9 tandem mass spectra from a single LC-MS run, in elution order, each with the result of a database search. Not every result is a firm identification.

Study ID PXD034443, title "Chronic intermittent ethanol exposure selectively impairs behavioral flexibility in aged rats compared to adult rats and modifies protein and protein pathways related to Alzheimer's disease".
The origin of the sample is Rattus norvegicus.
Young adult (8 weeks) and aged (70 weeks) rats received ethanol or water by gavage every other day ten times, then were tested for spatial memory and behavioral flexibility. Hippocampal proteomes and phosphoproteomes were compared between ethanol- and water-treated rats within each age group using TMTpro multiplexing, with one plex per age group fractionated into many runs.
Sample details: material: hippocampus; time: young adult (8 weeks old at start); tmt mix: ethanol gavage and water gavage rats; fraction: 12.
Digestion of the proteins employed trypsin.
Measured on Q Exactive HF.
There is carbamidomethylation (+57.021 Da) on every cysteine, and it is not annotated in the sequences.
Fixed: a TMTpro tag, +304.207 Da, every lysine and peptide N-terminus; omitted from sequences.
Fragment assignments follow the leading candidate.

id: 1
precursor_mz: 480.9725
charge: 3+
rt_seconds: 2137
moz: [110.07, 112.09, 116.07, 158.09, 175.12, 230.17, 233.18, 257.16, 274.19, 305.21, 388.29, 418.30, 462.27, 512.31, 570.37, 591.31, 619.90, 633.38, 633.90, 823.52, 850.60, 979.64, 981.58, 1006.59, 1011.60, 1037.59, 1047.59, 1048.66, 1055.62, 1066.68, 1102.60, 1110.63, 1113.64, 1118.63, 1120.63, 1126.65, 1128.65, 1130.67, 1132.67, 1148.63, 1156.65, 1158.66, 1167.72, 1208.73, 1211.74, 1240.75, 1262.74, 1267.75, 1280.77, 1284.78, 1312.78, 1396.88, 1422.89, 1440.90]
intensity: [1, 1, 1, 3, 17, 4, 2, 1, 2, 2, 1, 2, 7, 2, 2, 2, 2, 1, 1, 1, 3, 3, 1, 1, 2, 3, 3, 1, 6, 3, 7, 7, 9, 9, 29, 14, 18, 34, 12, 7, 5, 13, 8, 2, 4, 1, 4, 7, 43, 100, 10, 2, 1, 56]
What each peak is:
175.12  y1
274.19  y2
462.27  y4
591.31  y5
512.31  y6 2+
418.30  b1
850.60  b2
979.64  b3
1066.68  b4
1167.72  b5
633.90  b6 2+
158.09  y1-NH3
257.16  y2-NH3
1006.59  y6-NH3
1048.66  b4-H2O
1440.90  parent
112.09  Imm-R-NH3
305.21  intact tag
Peptide: LKESTVR
Probability correct: 0.90
PTMs: only the fixed ones
Chemical formula: C51[13C]14H115N13[15N]4O18
Residues the ladder does not order: none

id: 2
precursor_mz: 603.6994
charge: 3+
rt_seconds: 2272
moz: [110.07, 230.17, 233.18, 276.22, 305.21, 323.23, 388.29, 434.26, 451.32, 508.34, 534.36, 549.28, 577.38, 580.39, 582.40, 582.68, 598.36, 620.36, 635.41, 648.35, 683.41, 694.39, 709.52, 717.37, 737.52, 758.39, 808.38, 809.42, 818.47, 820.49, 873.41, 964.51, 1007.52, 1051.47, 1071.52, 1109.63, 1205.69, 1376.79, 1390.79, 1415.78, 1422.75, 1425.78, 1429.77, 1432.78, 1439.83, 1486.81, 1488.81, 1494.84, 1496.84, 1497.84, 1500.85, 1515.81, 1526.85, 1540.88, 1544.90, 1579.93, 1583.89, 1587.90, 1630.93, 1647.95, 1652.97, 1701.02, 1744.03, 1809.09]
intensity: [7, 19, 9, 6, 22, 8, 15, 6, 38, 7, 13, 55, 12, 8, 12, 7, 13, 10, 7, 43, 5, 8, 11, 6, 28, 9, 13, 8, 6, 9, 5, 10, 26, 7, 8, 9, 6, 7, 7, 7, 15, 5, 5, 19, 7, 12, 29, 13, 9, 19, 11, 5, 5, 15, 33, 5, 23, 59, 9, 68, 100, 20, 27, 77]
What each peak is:
451.32  y1
820.49  y5
1809.09  parent
305.21  intact tag
Peptide: TQSVLRPGQSK
Probability correct: 0.60

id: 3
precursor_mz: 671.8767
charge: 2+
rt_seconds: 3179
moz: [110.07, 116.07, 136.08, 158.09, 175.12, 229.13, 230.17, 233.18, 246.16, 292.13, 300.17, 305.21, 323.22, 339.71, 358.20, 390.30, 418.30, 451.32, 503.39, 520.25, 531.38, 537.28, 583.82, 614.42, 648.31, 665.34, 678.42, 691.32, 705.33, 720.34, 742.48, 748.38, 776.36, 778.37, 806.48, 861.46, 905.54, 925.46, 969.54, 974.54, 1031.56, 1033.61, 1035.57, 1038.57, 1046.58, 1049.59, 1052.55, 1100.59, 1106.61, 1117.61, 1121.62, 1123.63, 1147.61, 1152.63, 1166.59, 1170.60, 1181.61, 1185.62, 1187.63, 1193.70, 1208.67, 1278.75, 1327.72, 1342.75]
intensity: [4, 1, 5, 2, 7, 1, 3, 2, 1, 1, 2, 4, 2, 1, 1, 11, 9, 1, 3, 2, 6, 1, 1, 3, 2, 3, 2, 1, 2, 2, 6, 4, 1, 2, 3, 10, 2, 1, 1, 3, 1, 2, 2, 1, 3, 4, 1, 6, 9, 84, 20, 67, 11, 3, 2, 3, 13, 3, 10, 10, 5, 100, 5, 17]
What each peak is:
175.12  y1
246.16  y2
537.28  y4
665.34  y5
925.46  y7
418.30  b1
531.38  b2
678.42  b3
806.48  b4
969.54  b5
158.09  y1-NH3
229.13  y2-NH3
520.25  y4-NH3
648.31  y5-NH3
748.38  y6-CH4SO
861.46  y7-CH4SO
614.42  b3-CH4SO
742.48  b4-CH4SO
905.54  b5-CH4SO
390.30  a1
503.39  a2
1342.75  parent
136.08  Imm-Y
305.21  intact tag
Peptide: ILM(+15.99)QYQAR
Probability correct: 0.90
PTMs: oxidation on M3
Chemical formula: C53[13C]7H100N14[15N]2O16S
Residues the ladder does not order: none

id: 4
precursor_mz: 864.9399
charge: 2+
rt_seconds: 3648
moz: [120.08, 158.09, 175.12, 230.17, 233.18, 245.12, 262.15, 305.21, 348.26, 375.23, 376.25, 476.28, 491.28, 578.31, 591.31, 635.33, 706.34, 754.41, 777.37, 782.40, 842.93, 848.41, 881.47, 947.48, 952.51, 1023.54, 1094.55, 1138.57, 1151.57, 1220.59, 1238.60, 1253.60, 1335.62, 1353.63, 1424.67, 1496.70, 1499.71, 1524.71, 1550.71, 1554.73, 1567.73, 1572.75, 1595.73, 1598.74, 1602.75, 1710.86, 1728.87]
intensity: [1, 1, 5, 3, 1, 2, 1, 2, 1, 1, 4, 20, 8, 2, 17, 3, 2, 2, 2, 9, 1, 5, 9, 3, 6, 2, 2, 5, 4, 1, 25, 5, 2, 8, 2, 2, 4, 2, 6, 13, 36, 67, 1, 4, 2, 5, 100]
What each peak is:
175.12  y1
262.15  y2
375.23  y3
476.28  y4
591.31  y5
706.34  y6
777.37  y7
848.41  y8
947.48  y9
1094.55  y10
1151.57  y11
1238.60  y12
1353.63  y13
376.25  b1
491.28  b2
578.31  b3
635.33  b4
782.40  b5
881.47  b6
952.51  b7
1023.54  b8
1138.57  b9
1253.60  b10
158.09  y1-NH3
245.12  y2-NH3
1220.59  y12-H2O
1335.62  y13-H2O
348.26  a1
754.41  a5
1728.87  parent
120.08  Imm-F
305.21  intact tag
Peptide: ADSGFVAADDTLSR
Probability correct: 0.99
PTMs: only the fixed ones
Chemical formula: C67[13C]7H118N18[15N]2O27
Residues the ladder does not order: none

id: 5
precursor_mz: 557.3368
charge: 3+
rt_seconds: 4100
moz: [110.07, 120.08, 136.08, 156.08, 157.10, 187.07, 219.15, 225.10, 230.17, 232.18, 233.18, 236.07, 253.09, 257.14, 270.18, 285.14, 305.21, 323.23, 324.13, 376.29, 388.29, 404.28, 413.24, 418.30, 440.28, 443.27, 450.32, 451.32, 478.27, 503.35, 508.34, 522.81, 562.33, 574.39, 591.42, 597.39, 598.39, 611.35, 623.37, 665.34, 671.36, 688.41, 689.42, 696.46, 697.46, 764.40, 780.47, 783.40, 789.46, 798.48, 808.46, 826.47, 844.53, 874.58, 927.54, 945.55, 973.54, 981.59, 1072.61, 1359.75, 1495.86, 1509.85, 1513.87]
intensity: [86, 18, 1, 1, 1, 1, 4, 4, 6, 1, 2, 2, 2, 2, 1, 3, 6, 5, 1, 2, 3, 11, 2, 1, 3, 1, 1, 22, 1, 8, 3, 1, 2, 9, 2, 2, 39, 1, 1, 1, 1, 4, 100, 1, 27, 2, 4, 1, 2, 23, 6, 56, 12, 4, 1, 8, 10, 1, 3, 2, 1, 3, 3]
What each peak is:
451.32  y1
598.39  y2
697.46  y3
844.53  y4
981.59  y5
404.28  b1
503.35  b2
574.39  b3
689.42  b4
826.47  b5
973.54  b6
1072.61  b7
808.46  b5-H2O
478.27  b6-H2O 2+
376.29  a1
798.48  a5
945.55  a6
187.07  int(AD)
225.10  int(DH-CO)
253.09  int(DH)
257.14  int(HF-CO)
285.14  int(HF)
324.13  int(ADH)
110.07  Imm-H
120.08  Imm-F
305.21  intact tag
Peptide: VVADHFVFK
Probability correct: 0.99
PTMs: only the fixed ones
Chemical formula: C68[13C]14H126N14[15N]4O18
Residues the ladder does not order: none

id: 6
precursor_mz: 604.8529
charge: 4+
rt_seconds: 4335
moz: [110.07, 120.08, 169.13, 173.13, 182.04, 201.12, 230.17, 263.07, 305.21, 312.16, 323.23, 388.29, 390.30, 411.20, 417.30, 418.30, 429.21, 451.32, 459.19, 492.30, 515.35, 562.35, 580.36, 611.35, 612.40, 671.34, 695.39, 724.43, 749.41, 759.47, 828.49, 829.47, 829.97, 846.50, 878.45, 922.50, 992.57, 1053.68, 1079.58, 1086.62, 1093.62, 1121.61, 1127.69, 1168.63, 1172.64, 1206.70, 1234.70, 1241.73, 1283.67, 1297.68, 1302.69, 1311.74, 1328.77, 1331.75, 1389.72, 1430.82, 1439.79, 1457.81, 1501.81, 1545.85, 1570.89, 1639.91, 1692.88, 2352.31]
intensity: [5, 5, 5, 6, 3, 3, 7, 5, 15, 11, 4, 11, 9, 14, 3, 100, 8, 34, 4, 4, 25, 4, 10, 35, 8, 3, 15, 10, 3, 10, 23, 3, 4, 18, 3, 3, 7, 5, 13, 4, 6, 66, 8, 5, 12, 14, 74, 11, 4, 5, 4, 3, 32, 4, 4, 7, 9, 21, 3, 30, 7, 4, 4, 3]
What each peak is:
451.32  y1
580.36  y2
695.39  y3
1127.69  y4
1241.73  y5
1328.77  y6
1457.81  y7
1570.89  y8
829.47  y9 2+
418.30  b1
515.35  b2
612.40  b3
759.47  b4
846.50  b5
562.35  y2-H2O
1311.74  y6-NH3
1439.79  y7-H2O
1639.91  y9-H2O
828.49  b5-H2O
390.30  a1
173.13  int(SL-CO)
201.12  int(SL)
429.21  int(PPFS)
671.34  int(PPFSLE)
749.41  int(SNKD)
120.08  Imm-F
305.21  intact tag
829.97  y9 2+ 13C
Peptide: IPPFSLESNKDEK
Probability correct: 0.99
PTMs: only the fixed ones
Chemical formula: C91[13C]21H181N19[15N]6O32
Residues the ladder does not order: none

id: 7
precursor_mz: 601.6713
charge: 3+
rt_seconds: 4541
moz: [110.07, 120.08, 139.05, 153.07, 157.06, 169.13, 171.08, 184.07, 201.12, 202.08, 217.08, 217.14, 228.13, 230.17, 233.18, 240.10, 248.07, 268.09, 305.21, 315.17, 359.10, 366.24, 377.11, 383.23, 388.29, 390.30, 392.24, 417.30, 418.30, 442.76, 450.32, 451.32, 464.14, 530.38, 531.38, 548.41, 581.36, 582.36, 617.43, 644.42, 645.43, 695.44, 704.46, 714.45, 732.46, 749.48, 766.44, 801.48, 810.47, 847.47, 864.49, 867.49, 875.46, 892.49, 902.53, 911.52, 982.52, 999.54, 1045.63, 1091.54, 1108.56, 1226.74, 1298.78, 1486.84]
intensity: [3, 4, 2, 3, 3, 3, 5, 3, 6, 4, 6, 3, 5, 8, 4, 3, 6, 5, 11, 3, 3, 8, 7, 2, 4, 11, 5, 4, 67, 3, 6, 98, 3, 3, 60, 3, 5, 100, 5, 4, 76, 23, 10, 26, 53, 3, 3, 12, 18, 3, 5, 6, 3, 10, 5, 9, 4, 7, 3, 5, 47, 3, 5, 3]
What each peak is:
451.32  y1
582.36  y2
695.44  y3
810.47  y4
911.52  y5
418.30  b1
531.38  b2
645.43  b3
732.46  b4
892.49  b5
1108.56  b7
714.45  b4-H2O
875.46  b5-NH3
1091.54  b7-NH3
390.30  a1
617.43  a3
704.46  a4
864.49  a5
184.07  int(NS-H2O)
202.08  int(NS)
217.08  int(TD)
228.13  int(LN)
248.07  int(SC)
315.17  int(LNS)
359.10  int(CTD-H2O)
377.11  int(CTD)
464.14  int(SCTD)
305.21  intact tag
Peptide: ILNSCTDLMK
Probability correct: 0.99
PTMs: only the fixed ones
Chemical formula: C65[13C]14H137N15[15N]4O23S2
Residues the ladder does not order: none

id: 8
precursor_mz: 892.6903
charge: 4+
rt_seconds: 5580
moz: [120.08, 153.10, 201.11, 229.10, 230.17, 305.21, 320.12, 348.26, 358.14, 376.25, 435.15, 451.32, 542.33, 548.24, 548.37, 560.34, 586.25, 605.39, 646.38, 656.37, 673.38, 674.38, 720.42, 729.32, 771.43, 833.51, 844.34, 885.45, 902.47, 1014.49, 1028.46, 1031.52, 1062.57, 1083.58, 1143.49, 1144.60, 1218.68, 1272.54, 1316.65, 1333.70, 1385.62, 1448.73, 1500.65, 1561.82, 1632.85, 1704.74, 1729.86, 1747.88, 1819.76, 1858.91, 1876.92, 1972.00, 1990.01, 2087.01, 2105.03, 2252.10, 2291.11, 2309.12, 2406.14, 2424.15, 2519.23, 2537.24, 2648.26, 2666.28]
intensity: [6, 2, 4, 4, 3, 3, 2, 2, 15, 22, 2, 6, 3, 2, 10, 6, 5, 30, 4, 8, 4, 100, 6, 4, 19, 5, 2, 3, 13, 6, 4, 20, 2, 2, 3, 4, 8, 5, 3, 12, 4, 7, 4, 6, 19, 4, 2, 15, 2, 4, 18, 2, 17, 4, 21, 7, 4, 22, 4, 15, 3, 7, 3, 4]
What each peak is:
451.32  y1
548.37  y2
605.39  y3
720.42  y4
833.51  y5
1062.57  y7
1218.68  y8
1333.70  y9
1448.73  y10
1561.82  y11
1632.85  y12
1747.88  y13
1876.92  y14
1990.01  y15
2105.03  y16
2252.10  y17
2309.12  y18
2424.15  y19
2537.24  y20
2666.28  y21
376.25  b1
560.34  b3
674.38  b4
771.43  b5
902.47  b6
1031.52  b7
1144.60  b8
1316.65  b10
1729.86  y13-H2O
1858.91  y14-H2O
1972.00  y15-H2O
2087.01  y16-H2O
2291.11  y18-H2O
2406.14  y19-H2O
2519.23  y20-H2O
2648.26  y21-H2O
542.33  b3-H2O
656.37  b4-H2O
885.45  b6-NH3
1014.49  b7-NH3
348.26  a1
646.38  a4
201.11  int(PM-CO)
229.10  int(PM)
320.12  int(DGF)
358.14  int(PME)
435.15  int(DGFD)
586.25  int(PMELD)
120.08  Imm-F
305.21  intact tag
Peptide: APSNPMELDGFDLEDALDDRNDLDGPK
Probability correct: 0.99
PTMs: only the fixed ones
Chemical formula: C140[13C]14H241N35[15N]4O55S
Residues the ladder does not order: P2-S3, N21-D22

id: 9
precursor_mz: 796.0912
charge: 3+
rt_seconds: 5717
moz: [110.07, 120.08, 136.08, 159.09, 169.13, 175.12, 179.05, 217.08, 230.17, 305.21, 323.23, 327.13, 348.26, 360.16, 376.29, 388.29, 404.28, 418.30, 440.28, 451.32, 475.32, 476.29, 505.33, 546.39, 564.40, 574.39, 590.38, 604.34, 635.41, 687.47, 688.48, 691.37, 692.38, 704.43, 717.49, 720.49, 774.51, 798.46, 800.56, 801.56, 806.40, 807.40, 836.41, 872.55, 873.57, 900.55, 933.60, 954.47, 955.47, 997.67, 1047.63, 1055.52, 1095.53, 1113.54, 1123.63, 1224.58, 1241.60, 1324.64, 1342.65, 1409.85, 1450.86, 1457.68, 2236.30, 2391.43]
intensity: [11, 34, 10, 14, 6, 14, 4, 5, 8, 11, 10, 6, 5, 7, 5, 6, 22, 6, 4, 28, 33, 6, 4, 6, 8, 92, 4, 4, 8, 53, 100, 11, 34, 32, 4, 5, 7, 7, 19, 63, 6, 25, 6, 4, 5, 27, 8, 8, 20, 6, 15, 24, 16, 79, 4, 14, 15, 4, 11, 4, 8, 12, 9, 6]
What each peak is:
175.12  y1
604.34  y5
691.37  y6
806.40  y7
404.28  b1
475.32  b2
574.39  b3
687.47  b4
800.56  b5
376.29  a1
546.39  a3
360.16  int(LMD)
120.08  Imm-F
305.21  intact tag
Peptide: VAVLLMDTQGTFDSQSTLR
Probability correct: 0.99
PTMs: only the fixed ones
Chemical formula: C97[13C]7H173N25[15N]2O34S
Residues the ladder does not order: M6-F12, Q15-L18